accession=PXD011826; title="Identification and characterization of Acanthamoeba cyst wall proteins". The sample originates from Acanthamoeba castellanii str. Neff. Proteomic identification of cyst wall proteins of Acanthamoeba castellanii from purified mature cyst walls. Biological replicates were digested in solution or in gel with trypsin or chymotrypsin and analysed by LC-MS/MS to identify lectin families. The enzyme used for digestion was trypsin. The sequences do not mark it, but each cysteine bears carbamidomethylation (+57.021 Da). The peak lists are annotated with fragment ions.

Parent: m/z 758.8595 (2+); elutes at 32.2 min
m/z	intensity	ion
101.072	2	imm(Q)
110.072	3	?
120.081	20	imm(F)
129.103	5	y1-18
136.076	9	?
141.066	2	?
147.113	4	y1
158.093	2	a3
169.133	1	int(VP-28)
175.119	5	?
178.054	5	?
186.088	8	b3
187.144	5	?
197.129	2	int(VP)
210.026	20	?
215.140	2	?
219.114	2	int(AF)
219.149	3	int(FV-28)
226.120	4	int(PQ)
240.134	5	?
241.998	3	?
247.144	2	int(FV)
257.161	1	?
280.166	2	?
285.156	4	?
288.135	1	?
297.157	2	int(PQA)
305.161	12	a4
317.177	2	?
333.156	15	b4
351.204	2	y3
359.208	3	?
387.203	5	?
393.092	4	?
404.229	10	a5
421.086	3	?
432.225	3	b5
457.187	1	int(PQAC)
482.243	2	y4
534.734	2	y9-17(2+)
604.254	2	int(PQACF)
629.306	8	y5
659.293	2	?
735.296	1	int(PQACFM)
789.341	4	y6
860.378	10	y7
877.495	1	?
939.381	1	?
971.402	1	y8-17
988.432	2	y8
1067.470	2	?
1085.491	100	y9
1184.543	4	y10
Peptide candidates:
#1 GGAFVPQACFMGFK: 0.99
Mods: only the fixed ones
Formula: C70H101N17O17S2
Monoisotopic mass: 1515.7003 Da
Matched intensity: 72%
Source protein: Nucleotide-diphospho-sugar transferase (ACA1_064190, L8GXC9)
Protein positions: 201-214
Protein's organism: Acanthamoeba castellanii
Residues whose order the peaks leave open: G1-A3, G12-F13